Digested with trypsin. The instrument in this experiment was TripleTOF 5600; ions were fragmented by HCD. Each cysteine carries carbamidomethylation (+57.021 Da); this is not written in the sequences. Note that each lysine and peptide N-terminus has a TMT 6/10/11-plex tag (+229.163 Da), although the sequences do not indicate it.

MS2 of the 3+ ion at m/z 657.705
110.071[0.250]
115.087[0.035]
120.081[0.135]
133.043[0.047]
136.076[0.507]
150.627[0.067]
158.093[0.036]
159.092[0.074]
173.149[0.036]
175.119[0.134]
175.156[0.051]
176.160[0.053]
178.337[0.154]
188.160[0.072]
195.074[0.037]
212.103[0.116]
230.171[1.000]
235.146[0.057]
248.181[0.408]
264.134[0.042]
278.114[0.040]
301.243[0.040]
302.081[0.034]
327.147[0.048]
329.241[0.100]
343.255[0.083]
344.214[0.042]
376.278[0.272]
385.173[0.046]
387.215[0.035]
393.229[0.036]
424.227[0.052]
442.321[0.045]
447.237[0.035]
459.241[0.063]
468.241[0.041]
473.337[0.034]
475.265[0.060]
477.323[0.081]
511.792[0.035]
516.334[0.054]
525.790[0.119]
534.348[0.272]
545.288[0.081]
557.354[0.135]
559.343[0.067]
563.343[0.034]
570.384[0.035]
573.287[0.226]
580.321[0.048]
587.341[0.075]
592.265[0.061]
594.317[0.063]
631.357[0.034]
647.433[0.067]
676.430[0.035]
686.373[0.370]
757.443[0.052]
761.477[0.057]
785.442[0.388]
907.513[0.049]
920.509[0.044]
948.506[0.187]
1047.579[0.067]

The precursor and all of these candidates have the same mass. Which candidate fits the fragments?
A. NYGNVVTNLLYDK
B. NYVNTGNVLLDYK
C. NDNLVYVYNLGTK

Select C (NDNLVYVYNLGTK). b and y ion matches: 2 for A, 2 for B and 12 for C.

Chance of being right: 0.99
What each peak is:
136.076: imm. Y
230.171: whole tag
344.214: b1
376.278: y1
459.241: b2
477.323: y2
516.334: y3-H2O
534.348: y3
545.288: a3
573.287: b3
647.433: y4
686.373: b4
757.443: a5
761.477: y5
785.442: b5
907.513: y6-NH3
920.509: a6
948.506: b6
1047.579: b7